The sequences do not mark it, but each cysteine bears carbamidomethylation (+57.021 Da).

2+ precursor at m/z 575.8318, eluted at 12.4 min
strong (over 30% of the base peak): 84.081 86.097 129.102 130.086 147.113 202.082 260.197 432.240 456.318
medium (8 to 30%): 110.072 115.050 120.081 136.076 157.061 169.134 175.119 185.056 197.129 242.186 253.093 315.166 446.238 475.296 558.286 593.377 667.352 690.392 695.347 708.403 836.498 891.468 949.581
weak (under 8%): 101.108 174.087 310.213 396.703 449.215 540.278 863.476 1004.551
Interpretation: SNLKDHPVLK, confident
PTMs: none
Organism: Coprothermobacter proteolyticus
Precursor neutral mass: 1149.649 Da
Residues whose order the peaks leave open: S1-N2
Annotated peaks: y1-18 = 129.102; b2 = 202.082; y1 = 147.113; y2 = 260.197; Imm-L/I = 86.097; Imm-K-17 = 84.081; y4 = 456.318; y1-17 = 130.086; b6 = 695.347; Imm-H = 110.072; y7 = 836.498; y6 = 708.403; PV internal = 197.129; PV-28 internal = 169.134; y5 = 593.377; y2-18 = 242.186; b8^2 = 446.238; b2-17 = 185.056; a6 = 667.352; b8 = 891.468; y8^2 = 475.296; b5 = 558.286; b3 = 315.166; y8 = 949.581; DH internal = 253.093; y6-18 = 690.392; PVL internal = 310.213; a2 = 174.087; Imm-K = 101.108; b7^2 = 396.703; a8 = 863.476; DHPV internal = 449.215; b9 = 1004.551; b5-18 = 540.278

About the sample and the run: Conditions of this sample: organism: SEM1b microbial consortium (Ruminiclostridium thermocellum, Coprothermobacter proteolyticus, Methanothermobacter thermautotrophicus and others); material: cells from culture; medium: spruce cellulose medium; time: 13 h. Digestion of the proteins employed trypsin. Instrument: Q Exactive, HCD.